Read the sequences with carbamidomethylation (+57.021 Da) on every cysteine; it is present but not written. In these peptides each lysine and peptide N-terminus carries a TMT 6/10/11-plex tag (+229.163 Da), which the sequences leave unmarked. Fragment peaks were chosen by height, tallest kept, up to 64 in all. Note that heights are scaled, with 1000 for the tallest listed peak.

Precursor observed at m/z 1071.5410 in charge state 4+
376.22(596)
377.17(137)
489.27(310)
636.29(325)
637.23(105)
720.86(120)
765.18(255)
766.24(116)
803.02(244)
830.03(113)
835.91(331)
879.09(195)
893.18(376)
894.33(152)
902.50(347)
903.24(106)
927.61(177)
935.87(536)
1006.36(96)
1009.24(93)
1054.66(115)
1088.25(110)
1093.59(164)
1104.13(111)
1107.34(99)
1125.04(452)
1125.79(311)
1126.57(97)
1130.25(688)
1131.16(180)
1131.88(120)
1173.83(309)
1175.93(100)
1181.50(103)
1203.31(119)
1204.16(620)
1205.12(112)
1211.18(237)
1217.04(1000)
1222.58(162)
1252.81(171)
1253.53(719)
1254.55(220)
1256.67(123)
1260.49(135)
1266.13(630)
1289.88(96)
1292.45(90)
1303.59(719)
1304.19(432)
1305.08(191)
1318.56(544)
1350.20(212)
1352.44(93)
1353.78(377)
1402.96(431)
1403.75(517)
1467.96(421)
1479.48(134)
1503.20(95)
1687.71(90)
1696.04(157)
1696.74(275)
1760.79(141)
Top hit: ATPPQIVNGNHYCGDYELFVEAVEQDTLQEFLK, probable
Formula: C187[13C]8H294N44[15N]2O60S
Calculated mass: 4282.1298 Da
Mass error: +1.2 ppm
Bond coverage: 13 of 32
Residues whose order the peaks leave open: A1-D15, E17-L18, E21-V23, E24-Q25, D26-T27
Ion assignments: 376.22 = y1; 377.17 = y1 iso1; 489.27 = y2; 636.29 = y3; 637.23 = y3 iso1; 765.18 = y4; 766.24 = y4 iso1; 893.18 = y5; 894.33 = y5 iso1; 927.61 = b15(2+); 1006.36 = y6; 1009.24 = b16(2+); 1107.34 = b9 or y7; 1130.25 = b18(2+); 1203.31 = b19(2+); 1222.58 = y8; 1253.53 = b20(2+); 1402.96 = b23(2+); 1479.48 = y10; 1696.04 = b28(2+); 1760.79 = y13-H2O

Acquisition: Sample organism: Mus musculus. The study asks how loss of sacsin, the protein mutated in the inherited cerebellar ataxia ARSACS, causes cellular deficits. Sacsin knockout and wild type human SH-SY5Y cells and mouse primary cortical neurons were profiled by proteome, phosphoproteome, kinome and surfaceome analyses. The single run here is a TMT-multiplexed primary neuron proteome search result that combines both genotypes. Proteins were digested with trypsin. Fragmentation type: CID. Fragment tolerance: 0.5 m/z.